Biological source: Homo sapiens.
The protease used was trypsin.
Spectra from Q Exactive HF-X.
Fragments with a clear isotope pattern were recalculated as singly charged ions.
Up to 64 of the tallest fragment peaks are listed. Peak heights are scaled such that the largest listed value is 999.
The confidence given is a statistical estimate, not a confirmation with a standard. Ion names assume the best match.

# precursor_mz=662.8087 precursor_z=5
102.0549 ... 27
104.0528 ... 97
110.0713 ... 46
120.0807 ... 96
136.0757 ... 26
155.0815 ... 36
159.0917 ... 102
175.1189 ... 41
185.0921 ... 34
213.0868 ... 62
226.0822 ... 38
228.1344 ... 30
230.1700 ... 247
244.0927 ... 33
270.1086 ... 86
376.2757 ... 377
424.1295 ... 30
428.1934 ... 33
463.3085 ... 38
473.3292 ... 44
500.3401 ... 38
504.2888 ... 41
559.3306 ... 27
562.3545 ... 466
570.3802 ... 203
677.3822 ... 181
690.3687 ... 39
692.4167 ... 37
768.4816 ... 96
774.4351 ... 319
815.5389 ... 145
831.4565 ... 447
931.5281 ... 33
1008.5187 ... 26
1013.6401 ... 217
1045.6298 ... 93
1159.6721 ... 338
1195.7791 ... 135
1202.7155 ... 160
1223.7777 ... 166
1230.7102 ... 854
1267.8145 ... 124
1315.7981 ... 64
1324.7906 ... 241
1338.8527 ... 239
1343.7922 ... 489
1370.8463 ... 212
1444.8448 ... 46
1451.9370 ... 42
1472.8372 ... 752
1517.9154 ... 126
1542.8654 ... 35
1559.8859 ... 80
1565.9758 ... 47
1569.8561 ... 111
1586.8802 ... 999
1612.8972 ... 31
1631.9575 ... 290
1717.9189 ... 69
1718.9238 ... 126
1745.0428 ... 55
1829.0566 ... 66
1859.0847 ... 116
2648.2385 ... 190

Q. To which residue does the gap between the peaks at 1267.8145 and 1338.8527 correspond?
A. Difference 71.0382, in line with alanine (A) (residue mass 71.0371).

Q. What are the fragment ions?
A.
102.0549 imm. E
120.0807 imm. F
230.1700 whole tag
376.2757 y_1+
473.3292 y_2+
500.3401 internal-AAK[TMT6plex]
559.3306 b_3+
570.3802 y_3+
768.4816 y_5+
1013.6401 b_5+
1195.7791 a_7+
1223.7777 b_7+
1267.8145 y_8+
1338.8527 y_9+
1370.8463 b_8+
1451.9370 y_10+
1517.9154 b_9+
1565.9758 y_11+
1631.9575 b_10+
1745.0428 b_11+
1859.0847 b_12+

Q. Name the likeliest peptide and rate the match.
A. [TMT6plex]-LSEPK[TMT6plex]PIFFNLNIAAAK[TMT6plex]PTPPK[TMT6plex] (prob. 99%)

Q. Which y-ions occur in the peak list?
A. y1, y2, y3, y5, y8, y9, y10 and y11.

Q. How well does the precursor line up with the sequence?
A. Expected m/z 662.8080; deviation +1.1 ppm.